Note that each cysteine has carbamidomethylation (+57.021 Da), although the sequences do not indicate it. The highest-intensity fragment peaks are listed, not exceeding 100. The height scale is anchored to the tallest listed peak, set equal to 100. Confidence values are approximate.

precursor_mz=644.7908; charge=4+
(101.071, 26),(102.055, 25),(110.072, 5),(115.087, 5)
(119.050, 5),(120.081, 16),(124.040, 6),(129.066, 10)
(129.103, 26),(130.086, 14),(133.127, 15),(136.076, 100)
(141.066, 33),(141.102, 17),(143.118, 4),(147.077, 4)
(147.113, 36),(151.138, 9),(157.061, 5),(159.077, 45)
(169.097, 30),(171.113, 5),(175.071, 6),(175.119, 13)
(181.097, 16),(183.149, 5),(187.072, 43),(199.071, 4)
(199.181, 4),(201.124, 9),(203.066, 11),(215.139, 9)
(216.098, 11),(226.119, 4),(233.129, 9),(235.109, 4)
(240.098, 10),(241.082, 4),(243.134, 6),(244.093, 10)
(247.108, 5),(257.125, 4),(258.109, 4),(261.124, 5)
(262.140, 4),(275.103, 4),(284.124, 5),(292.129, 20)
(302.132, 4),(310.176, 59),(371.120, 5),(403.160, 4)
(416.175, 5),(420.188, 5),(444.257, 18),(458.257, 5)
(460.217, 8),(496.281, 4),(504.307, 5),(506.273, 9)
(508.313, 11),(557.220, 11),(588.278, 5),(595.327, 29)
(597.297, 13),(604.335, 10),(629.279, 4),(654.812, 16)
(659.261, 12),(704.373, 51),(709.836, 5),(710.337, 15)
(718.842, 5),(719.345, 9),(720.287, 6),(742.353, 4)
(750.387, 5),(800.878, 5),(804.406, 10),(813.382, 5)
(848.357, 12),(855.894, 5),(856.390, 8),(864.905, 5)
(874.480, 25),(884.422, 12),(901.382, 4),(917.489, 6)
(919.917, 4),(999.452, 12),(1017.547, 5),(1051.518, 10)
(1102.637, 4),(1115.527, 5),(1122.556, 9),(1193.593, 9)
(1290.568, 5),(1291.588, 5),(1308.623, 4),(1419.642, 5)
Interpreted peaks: y1 +K 147.113, y2 +Y 310.176, y8 1051.518, y9 +A 1122.556, y10 +A 1193.593, y10²⁺ 597.297, y11 +D 1308.623, y11²⁺ 654.812, y12²⁺ +Q 718.842, b2 +GE 187.072, b6 557.220, b7 +Y 720.287, y1-H2O 129.103, y1-NH3 130.086, y2-NH3²⁺ 147.077, y11-NH3 1291.588, y12-NH3 1419.642, y12-H2O²⁺ 709.836, y14-NH3²⁺ 855.894, y15-NH3²⁺ 919.917, b4-H2O 371.120, a2 159.077, internal-AAN 257.125, internal-DAA 258.109, internal-DPA 284.124, internal-YQQ 420.188, internal-PAYQ 460.217, internal-PAYQQ 588.278, Q immonium 101.071, E immonium 102.055, Y immonium 136.076, y12-H2O²⁺+i 710.337, y12²⁺+i 719.345, y14-NH3²⁺+i 856.390
Leading candidate: GESDPAYQQYQDAANNLREDYK at M+1 (prob. 0.90)
Modified residues: none | Chemical formula: C109H159N31O42 | Monoisotopic mass: 2574.1259 Da | Backbone bonds with an ion: 10 of 21 | Organism: Homo sapiens | Neutral mass: 2575.134 Da (M+1 peak)

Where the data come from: Sample organism: Homo sapiens. Sample conditions: material: T lymphocyte nuclei; extract: TiO2 phosphopeptide enrichment; silac mix: resting vs IL-2 stimulated 5 min. Proteolysis was carried out with trypsin. Fragmentation by HCD.